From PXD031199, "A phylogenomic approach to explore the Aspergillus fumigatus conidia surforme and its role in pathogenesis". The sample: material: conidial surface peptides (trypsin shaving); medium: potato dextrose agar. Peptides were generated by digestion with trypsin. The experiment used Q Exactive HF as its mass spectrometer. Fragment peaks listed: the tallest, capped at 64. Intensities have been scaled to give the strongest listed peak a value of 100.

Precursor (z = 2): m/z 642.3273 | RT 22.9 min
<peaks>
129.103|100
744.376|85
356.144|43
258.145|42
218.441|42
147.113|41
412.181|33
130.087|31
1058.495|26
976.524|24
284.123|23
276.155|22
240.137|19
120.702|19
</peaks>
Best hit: KPDAQPEELEK
Certainty: fairly high
Mods: none; Formula: C55H90N14O21; Theoretical neutral mass: 1282.6405 Da; Share of listed intensity explained: 81%; Bond coverage: 4 of 10; Termini: one end was not made by the enzyme
Fragment matches: y1 = 147.113, y2 = 276.155, y6 = 744.376, y9 = 1058.495, y1-H2O = 129.103, y1-NH3 = 130.087, y2-H2O = 258.145, internal-PDA = 284.123, internal-PEE = 356.144, internal-PDAQ = 412.181